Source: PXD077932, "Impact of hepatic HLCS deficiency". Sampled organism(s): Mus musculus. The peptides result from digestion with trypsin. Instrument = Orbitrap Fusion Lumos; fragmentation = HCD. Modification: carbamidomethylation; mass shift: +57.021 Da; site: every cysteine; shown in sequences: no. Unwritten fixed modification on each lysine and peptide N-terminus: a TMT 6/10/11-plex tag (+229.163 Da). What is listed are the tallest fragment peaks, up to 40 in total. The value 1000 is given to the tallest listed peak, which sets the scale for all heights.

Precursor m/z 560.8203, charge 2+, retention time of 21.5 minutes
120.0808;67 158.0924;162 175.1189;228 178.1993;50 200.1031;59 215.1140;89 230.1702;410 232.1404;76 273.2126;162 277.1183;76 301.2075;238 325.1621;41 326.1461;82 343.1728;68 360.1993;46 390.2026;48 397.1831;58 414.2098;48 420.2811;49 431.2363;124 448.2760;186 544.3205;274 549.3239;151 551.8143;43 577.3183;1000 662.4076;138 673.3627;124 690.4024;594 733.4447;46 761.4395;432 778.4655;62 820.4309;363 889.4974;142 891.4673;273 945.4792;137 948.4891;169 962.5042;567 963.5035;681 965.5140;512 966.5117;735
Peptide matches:
- AFEIAQGR (99%)
PTMs: only the fixed ones
Precursor error: +1.9 ppm
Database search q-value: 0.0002
Protein match: Acyl-Coenzyme A dehydrogenase family, member 12 (Acad12, D3Z7X0)
Residues: 397-404
Precursor neutral mass: 1119.626 Da
Residues whose order the peaks leave open: none
Ion assignments: 175.1189: y1 | 232.1404: y2 | 360.1993: y3 | 431.2363: y4 | 544.3205: y5 | 673.3627: y6 | 820.4309: y7 | 301.2075: b1 | 448.2760: b2 | 577.3183: b3 | 690.4024: b4 | 761.4395: b5 | 889.4974: b6 | 158.0924: y1-NH3 | 215.1140: y2-NH3 | 343.1728: y3-NH3 | 414.2098: y4-NH3 | 273.2126: a1 | 420.2811: a2 | 549.3239: a3 | 662.4076: a4 | 733.4447: a5 | 551.8143: precursor-H2O 2+ | 200.1031: int(AQ) | 277.1183: int(FE) | 390.2026: int(FEI) | 120.0808: imm(F) | 230.1702: tag ion